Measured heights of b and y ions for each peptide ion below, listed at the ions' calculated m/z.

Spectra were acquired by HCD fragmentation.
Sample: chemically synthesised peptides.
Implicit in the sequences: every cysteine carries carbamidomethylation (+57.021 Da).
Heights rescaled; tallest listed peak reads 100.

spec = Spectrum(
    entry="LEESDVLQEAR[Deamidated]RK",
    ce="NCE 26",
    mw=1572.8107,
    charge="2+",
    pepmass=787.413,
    peakList={1331.69: (15, "y11"), 1000.59: (38, "y8"), 901.52: (68, "y7"), 788.44: (74, "y6"), 730.87: (39, "y12^2"), 714.36: (8, "b12^2"), 673.30: (32, "b6"), 666.35: (100, "y11^2"), 660.38: (32, "y5"), 601.83: (59, "y10^2"), 574.24: (30, "b5"), 531.34: (32, "y4"), 372.18: (10, "b3"), 303.21: (29, "y2"), 243.13: (51, "b2")}
)

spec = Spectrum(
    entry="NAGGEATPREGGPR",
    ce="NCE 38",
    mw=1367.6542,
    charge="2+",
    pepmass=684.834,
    peakList={1194.55: (14, "b13"), 1183.58: (8, "y12"), 1126.56: (5, "y11"), 1097.50: (14, "b12"), 1069.54: (6, "y10"), 1040.48: (5, "b11"), 983.45: (29, "b10"), 940.50: (11, "y9"), 869.46: (8, "y8"), 854.41: (8, "b9"), 768.41: (21, "y7"), 627.81: (27, "y13^2"), 601.26: (5, "b7"), 592.29: (35, "y12^2"), 563.78: (11, "y11^2"), 535.27: (5, "y10^2"), 515.26: (27, "y5"), 500.21: (10, "b6"), 470.75: (87, "y9^2"), 435.23: (16, "y8^2"), 429.17: (16, "b5"), 386.21: (100, "y4"), 384.71: (30, "y7^2"), 329.19: (6, "y3"), 300.13: (21, "b4"), 272.17: (8, "y2"), 243.11: (14, "b3"), 186.09: (90, "b2"), 175.12: (35, "y1")}
)

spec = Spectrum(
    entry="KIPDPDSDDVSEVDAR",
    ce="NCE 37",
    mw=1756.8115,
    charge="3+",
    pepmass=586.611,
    peakList={1092.48: (2, "y10"), 1082.50: (2, "b10"), 1005.45: (1, "y9"), 983.43: (24, "b9"), 890.42: (4, "y8"), 868.40: (3, "b8"), 775.39: (8, "y7"), 753.38: (1, "b7"), 676.33: (89, "y6"), 666.35: (5, "b6"), 652.78: (1, "y12^2"), 589.29: (25, "y5"), 460.25: (31, "y4"), 454.27: (17, "b4"), 361.18: (21, "y3"), 339.24: (1, "b3"), 246.16: (100, "y2"), 242.19: (12, "b2"), 175.12: (14, "y1")}
)

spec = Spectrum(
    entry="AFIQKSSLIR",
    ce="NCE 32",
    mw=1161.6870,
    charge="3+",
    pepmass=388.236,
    peakList={831.50: (29, "y7"), 703.45: (93, "y6"), 575.35: (100, "y5"), 546.33: (3, "y9^2"), 488.32: (25, "y4"), 472.80: (8, "y8^2"), 416.26: (6, "y7^2"), 401.29: (12, "y3"), 352.23: (9, "y6^2"), 288.20: (15, "y2"), 219.11: (16, "b2"), 175.12: (27, "y1")}
)

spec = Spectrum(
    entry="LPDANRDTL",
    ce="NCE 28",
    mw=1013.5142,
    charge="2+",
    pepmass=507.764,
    peakList={901.44: (19, "y8"), 804.38: (26, "y7"), 689.36: (9, "y6"), 618.32: (3, "y5"), 451.22: (100, "y8^2"), 442.22: (7, "b8^2"), 326.17: (2, "b3"), 211.14: (3, "b2"), 132.10: (1, "y1")}
)

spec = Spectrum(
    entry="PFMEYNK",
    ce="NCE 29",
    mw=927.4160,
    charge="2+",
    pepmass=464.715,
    peakList={831.37: (99, "y6"), 684.30: (100, "y5"), 668.27: (7, "b5"), 553.26: (27, "y4"), 505.21: (18, "b4"), 424.22: (38, "y3"), 376.17: (13, "b3"), 261.16: (38, "y2"), 245.13: (61, "b2"), 147.11: (19, "y1")}
)

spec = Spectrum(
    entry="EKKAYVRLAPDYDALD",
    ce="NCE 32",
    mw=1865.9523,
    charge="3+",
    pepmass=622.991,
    peakList={1059.63: (10, "b9"), 867.46: (6, "b15^2"), 810.92: (100, "b14^2"), 775.40: (80, "b13^2"), 717.89: (15, "b12^2"), 636.36: (37, "b11^2"), 578.85: (3, "b10^2"), 530.32: (8, "b9^2"), 457.28: (5, "b4"), 386.24: (3, "b3"), 258.14: (4, "b2"), 247.13: (31, "y2"), 134.04: (31, "y1")}
)

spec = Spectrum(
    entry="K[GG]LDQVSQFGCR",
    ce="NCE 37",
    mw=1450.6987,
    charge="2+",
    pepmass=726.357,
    peakList={1209.57: (32, "y10"), 1096.48: (100, "y9"), 981.46: (50, "y8"), 853.40: (36, "y7"), 754.33: (74, "y6"), 667.30: (15, "y5"), 539.24: (16, "y4"), 471.26: (13, "b3"), 392.17: (18, "y3"), 356.23: (10, "b2"), 175.12: (14, "y1")}
)

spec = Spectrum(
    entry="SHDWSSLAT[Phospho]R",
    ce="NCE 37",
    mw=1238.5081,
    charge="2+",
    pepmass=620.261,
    peakList={526.20: (4, "b4"), 340.13: (47, "b3"), 225.10: (100, "b2"), 175.12: (20, "y1")}
)

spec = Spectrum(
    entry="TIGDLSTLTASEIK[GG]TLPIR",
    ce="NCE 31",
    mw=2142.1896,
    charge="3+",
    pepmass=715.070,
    peakList={1544.82: (4, "b14"), 1455.85: (14, "y12"), 1342.77: (65, "y11"), 1241.72: (55, "y10"), 1170.68: (65, "y9"), 1083.65: (25, "y8"), 965.04: (74, "y17^2"), 954.61: (36, "y7"), 936.53: (4, "y16^2"), 879.01: (11, "y15^2"), 841.53: (53, "y6"), 822.47: (24, "y14^2"), 778.95: (14, "y13^2"), 728.43: (14, "y12^2"), 671.89: (17, "y11^2"), 621.36: (8, "y10^2"), 599.39: (68, "y5"), 587.30: (18, "b6"), 585.85: (7, "y9^2"), 500.27: (10, "b5"), 498.34: (29, "y4"), 477.81: (8, "y7^2"), 421.27: (9, "y6^2"), 387.19: (23, "b4"), 385.26: (91, "y3"), 288.20: (6, "y2"), 272.16: (10, "b3"), 215.14: (100, "b2"), 175.12: (17, "y1")}
)

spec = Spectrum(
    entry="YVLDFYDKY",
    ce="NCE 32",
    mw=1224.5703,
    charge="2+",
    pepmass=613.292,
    peakList={1062.51: (14, "y8"), 1044.50: (3, "b8"), 963.45: (100, "y7"), 850.36: (40, "y6"), 735.33: (41, "y5"), 588.27: (23, "y4"), 491.25: (5, "b4"), 425.20: (33, "y3"), 310.18: (42, "y2"), 263.14: (85, "b2"), 182.08: (11, "y1")}
)

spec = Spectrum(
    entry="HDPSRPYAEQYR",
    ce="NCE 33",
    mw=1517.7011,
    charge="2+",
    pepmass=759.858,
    peakList={1053.47: (2, "b9"), 926.44: (6, "y7"), 633.81: (100, "y10^2"), 466.24: (2, "y3"), 253.09: (8, "b2"), 175.12: (4, "y1")}
)

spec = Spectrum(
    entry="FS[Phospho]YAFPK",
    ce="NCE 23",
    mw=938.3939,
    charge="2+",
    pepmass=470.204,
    peakList={792.33: (57, "y6"), 625.33: (73, "y5"), 549.17: (19, "b4"), 478.14: (4, "b3"), 462.27: (40, "y4"), 391.23: (30, "y3"), 315.07: (37, "b2"), 313.17: (2, "y5^2"), 244.17: (100, "y2"), 147.11: (12, "y1")}
)

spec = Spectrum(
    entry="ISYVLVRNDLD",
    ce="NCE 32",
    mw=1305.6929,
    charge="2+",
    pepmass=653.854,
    peakList={1193.62: (39, "y10"), 1106.58: (39, "y9"), 1060.58: (24, "b9"), 945.55: (1, "b8"), 943.52: (49, "y8"), 844.45: (100, "y7"), 831.51: (2, "b7"), 731.37: (51, "y6"), 632.30: (30, "y5"), 576.34: (2, "b5"), 530.79: (2, "b9^2"), 463.26: (16, "b4"), 364.19: (16, "b3"), 247.13: (6, "y2"), 201.12: (26, "b2"), 134.04: (4, "y1")}
)